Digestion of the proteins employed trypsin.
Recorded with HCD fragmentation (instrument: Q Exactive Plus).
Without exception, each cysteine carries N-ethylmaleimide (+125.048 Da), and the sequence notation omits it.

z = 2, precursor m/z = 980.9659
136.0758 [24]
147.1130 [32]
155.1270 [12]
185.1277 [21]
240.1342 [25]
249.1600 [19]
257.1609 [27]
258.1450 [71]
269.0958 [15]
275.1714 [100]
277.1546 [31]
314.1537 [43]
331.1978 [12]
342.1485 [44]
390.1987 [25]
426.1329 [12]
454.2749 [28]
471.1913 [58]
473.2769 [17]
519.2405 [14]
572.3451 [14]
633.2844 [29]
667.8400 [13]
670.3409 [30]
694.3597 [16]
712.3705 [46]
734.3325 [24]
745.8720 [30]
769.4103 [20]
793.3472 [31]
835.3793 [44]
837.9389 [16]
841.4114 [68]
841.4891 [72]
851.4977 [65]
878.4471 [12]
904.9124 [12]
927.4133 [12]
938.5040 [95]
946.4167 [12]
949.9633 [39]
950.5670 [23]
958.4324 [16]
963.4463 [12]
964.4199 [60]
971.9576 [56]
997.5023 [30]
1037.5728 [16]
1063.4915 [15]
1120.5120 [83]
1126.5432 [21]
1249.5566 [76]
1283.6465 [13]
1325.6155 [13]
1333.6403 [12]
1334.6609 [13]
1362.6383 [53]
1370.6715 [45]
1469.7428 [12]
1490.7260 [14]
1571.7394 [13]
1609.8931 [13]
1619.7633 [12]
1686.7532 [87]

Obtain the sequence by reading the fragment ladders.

Since the precursor at m/z 980.9659 has charge 2+, its neutral mass is 1959.917 Da.

y ladder from the C-terminus, baseline water + proton = 19.018:
y1 147.1130: +128.0952 = K
y2 275.1714: +128.0584 = Q
y3 390.1987: +115.0273 = D
y4 519.2405: +129.0418 = E
y5 633.2844: +114.0439 = N
y6 734.3325: +101.0481 = T
y7 835.3793: +101.0468 = T
y8 964.4199: +129.0406 = E
y9 1063.4915: +99.0716 = V
y10 1120.5120: +57.0205 = G
y11 1249.5566: +129.0446 = E
y12 1362.6383: +113.0817 = L/I
y13 1490.7260: +128.0877 = K
y14 1619.7633: +129.0373 = E
From the final y ion to the whole peptide (MH+): 341.16 = residues not identified by this step

Starting from a proton (1.007), the b series reads from the N-terminus:
b2 342.1485: +341.1412 = a gap consistent with C(+125.05) + L/I
b3 471.1913: +129.0428 = E
b5 712.3705: +241.1792 = a gap consistent with K + L/I
b6 841.4114: +129.0409 = E
b(n) 997.5023: +156.0909 = a gap consistent with R, or G + V
b(n) 1126.5432: +129.0409 = E
b(n) 1571.7394: +445.1962 = residues not identified by this step
b(n) 1686.7532: +115.0138 = D
From the final b ion to the whole peptide (MH+ minus water): 256.16 = a gap consistent with K + Q

What the steps support is (341.1412 Da)EKLEGVETTNEDQK; they leave the rest open. L stands for leucine or isoleucine, which have the same mass.

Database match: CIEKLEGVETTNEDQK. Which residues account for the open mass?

341.1412 Da is C[Nethylmaleimide]I, whose residues add up to 341.141.
Whole peptide: calculated 1959.910 Da, measured 1959.917.

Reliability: very high
Peak annotations: 147.1130 is y1, 257.1609 is y2-H2O, 258.1450 is y2-NH3, 275.1714 is y2, 314.1537 is a2, 342.1485 is b2, 390.1987 is y3, 471.1913 is b3, 519.2405 is y4, 633.2844 is y5, 694.3597 is b5-H2O, 712.3705 is b5, 734.3325 is y6, 745.8720 is y13(2+), 835.3793 is y7, 841.4114 is b6, 946.4167 is y8-H2O, 964.4199 is y8, 971.9576 is p-H2O(2+), 997.5023 is b8, 1063.4915 is y9, 1120.5120 is y10, 1126.5432 is b9, 1249.5566 is y11, 1362.6383 is y12, 1490.7260 is y13, 1571.7394 is b13, 1619.7633 is y14, 1686.7532 is b14